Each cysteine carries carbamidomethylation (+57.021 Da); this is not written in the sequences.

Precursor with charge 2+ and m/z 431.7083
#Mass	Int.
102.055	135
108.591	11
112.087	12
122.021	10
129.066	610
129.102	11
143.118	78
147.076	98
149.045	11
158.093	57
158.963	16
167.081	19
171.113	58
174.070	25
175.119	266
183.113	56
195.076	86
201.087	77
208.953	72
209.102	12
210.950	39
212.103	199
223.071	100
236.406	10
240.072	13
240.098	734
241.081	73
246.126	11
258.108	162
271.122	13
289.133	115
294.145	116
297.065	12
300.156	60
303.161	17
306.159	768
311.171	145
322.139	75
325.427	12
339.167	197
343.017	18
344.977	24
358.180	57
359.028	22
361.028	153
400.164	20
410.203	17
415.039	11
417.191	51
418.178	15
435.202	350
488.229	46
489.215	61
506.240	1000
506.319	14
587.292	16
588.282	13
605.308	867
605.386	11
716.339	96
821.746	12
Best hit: EQVAEMR
Assignment confidence: near certain, 99%
Modifications: none; Chemical formula: C34H59N11O13S; Explained intensity: 72%; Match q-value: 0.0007; Residues the ladder does not order: E1-Q2
Peak assignments: 102.055 -> a1; 112.087 -> immonium R-NH3; 143.118 -> int VA-CO; 158.093 -> y1-NH3; 171.113 -> int VA; 175.119 -> y1; 201.087 -> int AE; 240.098 -> b2-H2O; 241.081 -> b2-NH3; 258.108 -> b2; 289.133 -> y2-NH3; 300.156 -> int VAE; 303.161 -> y5++; 306.159 -> y2; 339.167 -> b3-H2O; 358.180 -> y6-H2O++; 410.203 -> b4-H2O; 417.191 -> y3-H2O; 418.178 -> y3-NH3; 435.202 -> y3; 488.229 -> y4-H2O; 489.215 -> y4-NH3; 506.240 -> y4; 587.292 -> y5-H2O; 588.282 -> y5-NH3; 605.308 -> y5; 716.339 -> y6-NH3

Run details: Material from Felis catus was analysed. Sample details: strain: domestic short hair; material: kidney; health: AA amyloidosis with renal failure; setting: animal shelter. Proteins were digested with trypsin. Instrument: Q Exactive (fragmentation by HCD).